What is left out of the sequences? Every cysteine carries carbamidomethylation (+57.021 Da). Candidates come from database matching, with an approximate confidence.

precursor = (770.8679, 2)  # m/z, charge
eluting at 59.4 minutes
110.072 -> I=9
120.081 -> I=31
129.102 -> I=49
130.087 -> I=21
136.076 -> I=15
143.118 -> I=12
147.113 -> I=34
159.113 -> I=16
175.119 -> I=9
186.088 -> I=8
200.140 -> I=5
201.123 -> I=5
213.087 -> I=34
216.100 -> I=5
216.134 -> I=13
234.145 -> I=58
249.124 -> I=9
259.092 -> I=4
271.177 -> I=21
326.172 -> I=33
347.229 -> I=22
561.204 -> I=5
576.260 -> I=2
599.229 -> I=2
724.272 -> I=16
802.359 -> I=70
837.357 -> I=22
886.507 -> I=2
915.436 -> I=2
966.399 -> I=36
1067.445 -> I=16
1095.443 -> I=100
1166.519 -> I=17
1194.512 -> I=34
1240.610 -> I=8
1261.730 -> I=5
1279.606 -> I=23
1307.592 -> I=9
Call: DRCEYLEEVLSK [99%]
Mods: only the fixed ones | Molecular formula: C65H105N17O24S | Monoisotopic mass: 1539.7239 Da | Precursor error: -1.7 ppm | Matched intensity: 64% | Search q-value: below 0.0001 | Observed mass: 1539.721 Da | Order not shown by the fragments: D1-E4
Fragment assignments:
1095.443  b8
234.145  y2
129.102  y1-H2O
966.399  b7
1194.512  b9
147.113  y1
1279.606  a10
837.357  b6
347.229  y3
130.087  y1-NH3
1166.519  a9
724.272  b5
1067.445  a8
136.076  immonium Y
216.134  y2-H2O
1307.592  b10
201.123  internal LS
561.204  b4
259.092  internal EE
Probably co-isolated: AGGIPDIIPEDQEGK/2 at m/z 769.89, with b3 186.088, y5 576.260, y7 802.359, y8 915.436, y11 1240.610

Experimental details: The sample was prepared from Arabidopsis thaliana. Sample details: strain: Col-0; material: roots; treatment: naphthyl acetic acid; dose: 5 µM; time: 3 days after treatment (17 days growth); medium: 0.3x Murashige and Skoog, 1% sucrose, liquid; extract: anti-GFP co-immunoprecipitation of crosslinked microsomes. The digestion used trypsin. Measurements were performed with Q Exactive as the instrument.